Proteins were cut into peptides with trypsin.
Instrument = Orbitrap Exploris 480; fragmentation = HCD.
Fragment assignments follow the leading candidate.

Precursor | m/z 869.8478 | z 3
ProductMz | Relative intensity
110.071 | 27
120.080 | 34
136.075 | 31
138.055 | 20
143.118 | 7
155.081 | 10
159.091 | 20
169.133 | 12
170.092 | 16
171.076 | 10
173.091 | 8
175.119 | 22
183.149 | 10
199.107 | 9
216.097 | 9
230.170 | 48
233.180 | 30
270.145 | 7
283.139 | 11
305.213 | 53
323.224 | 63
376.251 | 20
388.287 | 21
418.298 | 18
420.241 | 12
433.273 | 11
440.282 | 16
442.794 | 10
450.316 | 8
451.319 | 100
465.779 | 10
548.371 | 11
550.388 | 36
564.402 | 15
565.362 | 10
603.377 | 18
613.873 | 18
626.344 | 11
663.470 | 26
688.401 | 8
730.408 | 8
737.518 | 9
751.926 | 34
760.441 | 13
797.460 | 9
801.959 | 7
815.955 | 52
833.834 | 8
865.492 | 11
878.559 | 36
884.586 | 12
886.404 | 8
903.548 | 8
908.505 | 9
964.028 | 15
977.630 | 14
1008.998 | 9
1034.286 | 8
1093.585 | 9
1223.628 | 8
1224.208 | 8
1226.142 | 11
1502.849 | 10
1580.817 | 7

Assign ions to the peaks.
y1 at 451.319 | y2 at 550.388 | y3 at 663.470 | y5 at 878.559 | y6 at 977.630 | b1 at 737.518 | b2 at 884.586 | b2++ at 442.794 | b6++ at 613.873 | b8 at 1502.849 | b8++ at 751.926 | b9++ at 815.955 | b10++ at 865.492 | b12-H2O++ at 964.028 | imm F at 120.080 | whole tag at 305.213

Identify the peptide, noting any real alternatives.
[TMTpro]-K[TMTpro]FPSGTFEQVSQLVK[TMTpro]
Probability correct: 99%

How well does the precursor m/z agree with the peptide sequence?
Compared with the calculated m/z (869.8491), the error amounts to -1.5 ppm.

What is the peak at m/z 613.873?
m/z: 613.873 | Ion: b6++ | Description: the first 6 residues (KFPSGT), charge 2+

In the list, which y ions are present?
y1, y2, y3, y5 and y6.

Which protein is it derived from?
Vitamin D-binding protein (GC, P02774), residues 51 to 65.